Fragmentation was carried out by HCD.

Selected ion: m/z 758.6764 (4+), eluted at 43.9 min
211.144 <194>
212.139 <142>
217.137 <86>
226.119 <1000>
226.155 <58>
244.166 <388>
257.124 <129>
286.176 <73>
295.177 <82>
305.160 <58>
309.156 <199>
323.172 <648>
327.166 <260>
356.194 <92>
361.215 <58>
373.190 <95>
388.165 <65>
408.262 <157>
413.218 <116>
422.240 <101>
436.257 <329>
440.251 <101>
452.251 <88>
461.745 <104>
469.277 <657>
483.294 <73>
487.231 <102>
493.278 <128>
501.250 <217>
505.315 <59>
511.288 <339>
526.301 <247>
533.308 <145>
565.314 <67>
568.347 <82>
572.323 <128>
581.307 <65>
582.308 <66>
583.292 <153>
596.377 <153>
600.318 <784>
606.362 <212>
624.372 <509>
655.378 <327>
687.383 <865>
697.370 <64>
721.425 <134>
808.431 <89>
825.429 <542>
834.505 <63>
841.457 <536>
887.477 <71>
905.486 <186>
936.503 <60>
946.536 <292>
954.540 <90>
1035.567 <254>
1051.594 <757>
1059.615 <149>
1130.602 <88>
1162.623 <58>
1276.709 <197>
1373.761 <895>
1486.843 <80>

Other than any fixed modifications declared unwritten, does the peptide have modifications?
No modification to report.

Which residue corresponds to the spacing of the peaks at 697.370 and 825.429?
The spacing comes out at 128.059. That corresponds to glutamine (Q), residue mass 128.059.

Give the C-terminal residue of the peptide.
Lysine, symbol K.

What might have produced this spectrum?
1) LMQQVPQPIPQTLALPPQPLWSVPQPK | 99%

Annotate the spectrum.
- 226.119: internal PQ
- 1373.761: y12+
- 687.383: y12++
- 600.318: b5+
- 1051.594: y9+
- 469.277: y4+
- 323.172: internal PQP
- 825.429: b7+
- 841.457: y7+
- 624.372: internal PQTLAL
- 244.166: y2+
- 511.288: internal PQTLA
- 436.257: internal PQPI
- 655.378: y6+
- 327.166: internal PQT
- 1035.567: b9+
- 526.301: y9++
- 501.250: b4+
- 309.156: internal PQT-H2O
- 1276.709: y11+
- 211.144: internal PI
- 583.292: b5-NH3+
- 533.308: internal PQPIP
- 257.124: internal QQ
- 572.323: a5+
- 487.231: internal MQQV
- 422.240: internal VPQP
- 440.251: internal IPQT
- 373.190: b3+
- 356.194: internal QQV
- 954.540: y8+
- 452.251: y4-NH3+
- 217.137: a2+
- 568.347: y5+
- 1486.843: y13+
- 286.176: internal TLA
- 582.308: b5-H2O+
- 388.165: internal MQQ
- 697.370: b6+
- 1162.623: y10-NH3+
- 226.155: y2-H2O+

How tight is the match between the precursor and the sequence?
The m/z calculates to 758.6755, so the error is +1.2 ppm.

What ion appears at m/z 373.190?
The ion b3+ gives the peak at m/z 373.190; it corresponds to the first 3 residues (LMQ), charge 1+.

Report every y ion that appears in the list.
y2, y4, y5, y6, y7, y8, y9, y11, y12 and y13.